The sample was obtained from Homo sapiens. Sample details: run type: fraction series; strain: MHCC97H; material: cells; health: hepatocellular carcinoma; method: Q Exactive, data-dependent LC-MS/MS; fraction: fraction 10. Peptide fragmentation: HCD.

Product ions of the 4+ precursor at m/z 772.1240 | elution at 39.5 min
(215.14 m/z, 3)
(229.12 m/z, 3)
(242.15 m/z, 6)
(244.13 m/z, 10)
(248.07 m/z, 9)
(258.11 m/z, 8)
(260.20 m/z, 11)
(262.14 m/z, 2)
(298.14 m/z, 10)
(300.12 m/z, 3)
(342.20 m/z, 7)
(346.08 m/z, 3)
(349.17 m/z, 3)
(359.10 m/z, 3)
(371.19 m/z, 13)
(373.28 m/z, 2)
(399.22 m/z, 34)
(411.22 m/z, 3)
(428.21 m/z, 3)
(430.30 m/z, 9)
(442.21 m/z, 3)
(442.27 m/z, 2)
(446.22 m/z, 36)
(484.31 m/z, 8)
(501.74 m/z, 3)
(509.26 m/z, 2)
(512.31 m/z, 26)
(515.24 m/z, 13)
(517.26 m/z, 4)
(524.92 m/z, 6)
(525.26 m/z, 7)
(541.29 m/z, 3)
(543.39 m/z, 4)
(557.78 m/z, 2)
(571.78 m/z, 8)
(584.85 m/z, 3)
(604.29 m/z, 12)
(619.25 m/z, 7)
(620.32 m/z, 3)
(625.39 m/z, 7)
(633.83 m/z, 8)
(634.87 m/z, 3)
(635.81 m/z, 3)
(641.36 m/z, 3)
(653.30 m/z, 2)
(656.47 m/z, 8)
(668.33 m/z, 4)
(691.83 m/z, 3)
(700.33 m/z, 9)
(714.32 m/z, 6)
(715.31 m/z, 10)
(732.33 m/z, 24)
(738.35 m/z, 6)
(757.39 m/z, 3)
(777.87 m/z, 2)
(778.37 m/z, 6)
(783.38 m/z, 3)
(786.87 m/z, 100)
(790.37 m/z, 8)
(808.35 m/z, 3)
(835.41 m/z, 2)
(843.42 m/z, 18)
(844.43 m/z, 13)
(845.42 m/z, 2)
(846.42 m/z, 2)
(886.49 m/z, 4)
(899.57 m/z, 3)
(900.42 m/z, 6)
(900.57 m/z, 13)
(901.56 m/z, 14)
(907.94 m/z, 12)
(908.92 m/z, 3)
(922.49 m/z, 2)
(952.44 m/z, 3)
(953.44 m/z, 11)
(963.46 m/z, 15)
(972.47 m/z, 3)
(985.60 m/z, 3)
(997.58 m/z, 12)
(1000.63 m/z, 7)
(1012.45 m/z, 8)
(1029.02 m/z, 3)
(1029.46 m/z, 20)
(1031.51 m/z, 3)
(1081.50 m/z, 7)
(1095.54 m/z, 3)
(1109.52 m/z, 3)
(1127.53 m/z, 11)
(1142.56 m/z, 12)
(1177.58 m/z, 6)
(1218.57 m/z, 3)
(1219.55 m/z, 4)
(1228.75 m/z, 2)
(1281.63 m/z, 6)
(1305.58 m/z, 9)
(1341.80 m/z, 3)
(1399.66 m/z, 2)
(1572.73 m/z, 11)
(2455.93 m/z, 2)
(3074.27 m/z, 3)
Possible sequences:
  C(+57.02)SENKLPAELQELPGLSHQYWSAPSDK selected as M+1: highly likely, 90%
Mods: carbamidomethylation on C1
Molecular formula: C135H206N36O45S
Matched intensity: 60%
Bonds covered: 20 of 26
Taxon: Homo sapiens
Measured neutral mass: 3084.467 Da (M+1 peak)
Residues the ladder does not order: C1-S2, E3-K5, P7-A8, G15-L16, D26-K27
Fragment ions: 242.15 LQ internal, 244.13 y2-H2O, 248.07 b2, 258.11 QE internal, 262.14 y2, 298.14 PAE internal, 300.12 PSD internal, 349.17 y3, 359.10 b3-H2O, 371.19 ELQ internal, 411.22 LPAE internal, 428.21 y4-H2O, 446.22 y4, 515.24 b9++, 517.26 y5, 524.92 y14+++, 571.78 b10++, 604.29 y6, 619.25 b5, 620.32 PGLSHQ internal, 635.81 b11++, 653.30 y11++, 691.83 b12-NH3++, 700.33 b12++, 714.32 b6-H2O, 715.31 b6-NH3, 732.33 b6, 738.35 y13++, 777.87 y14-H2O++, 778.37 y14-NH3++, 786.87 y14++, 790.37 y7, 843.42 y15++, 900.42 b8, 907.94 y16++, 953.44 y8, 963.46 y17-NH3++, 1012.45 b9-NH3, 1029.46 b9, 1081.50 y9, 1142.56 b10, 1218.57 y10, 1305.58 y11, 1399.66 b12, 1572.73 y14